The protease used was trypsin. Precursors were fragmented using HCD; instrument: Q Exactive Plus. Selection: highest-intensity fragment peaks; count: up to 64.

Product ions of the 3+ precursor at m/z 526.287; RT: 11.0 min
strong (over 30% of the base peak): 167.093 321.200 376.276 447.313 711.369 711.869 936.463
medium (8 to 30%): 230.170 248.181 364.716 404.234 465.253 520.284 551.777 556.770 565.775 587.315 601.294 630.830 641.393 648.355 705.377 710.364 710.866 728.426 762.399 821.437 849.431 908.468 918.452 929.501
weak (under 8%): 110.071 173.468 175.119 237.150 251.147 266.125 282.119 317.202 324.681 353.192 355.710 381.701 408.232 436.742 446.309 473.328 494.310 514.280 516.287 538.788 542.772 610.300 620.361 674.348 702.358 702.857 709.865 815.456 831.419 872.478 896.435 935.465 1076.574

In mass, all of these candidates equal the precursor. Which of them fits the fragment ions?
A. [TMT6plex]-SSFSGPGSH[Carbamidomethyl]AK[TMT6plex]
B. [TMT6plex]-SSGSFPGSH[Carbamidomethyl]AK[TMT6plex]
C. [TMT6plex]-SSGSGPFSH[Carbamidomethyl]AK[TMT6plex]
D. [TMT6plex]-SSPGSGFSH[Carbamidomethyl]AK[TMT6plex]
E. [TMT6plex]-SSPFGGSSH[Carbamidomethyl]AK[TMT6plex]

Pick E, [TMT6plex]-SSPFGGSSH[Carbamidomethyl]AK[TMT6plex].

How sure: 90%
Fragment annotation: 110.071 [imm. H]; 230.170 [whole tag]; 266.125 [H[Carbamidomethyl]A internal]; 282.119 [SH[Carbamidomethyl] internal]; 317.202 [b1]; 321.200 [y3++]; 355.710 [y4-H2O++]; 364.716 [y4++]; 376.276 [y1]; 404.234 [b2]; 408.232 [y5++]; 436.742 [y6++]; 447.313 [y2]; 465.253 [y7++]; 520.284 [prec-H2O+++]; 538.788 [y8++]; 556.770 [b9-H2O++]; 565.775 [b9++]; 587.315 [y9++]; 601.294 [b10++]; 620.361 [a4]; 630.830 [y10++]; 641.393 [y3]; 648.355 [b4]; 705.377 [b5]; 728.426 [y4]; 762.399 [b6]; 815.456 [y5]; 821.437 [a7]; 831.419 [b7-H2O]; 849.431 [b7]; 872.478 [y6]; 908.468 [a8]; 918.452 [b8-H2O]; 929.501 [y7]; 936.463 [b8]; 1076.574 [y8]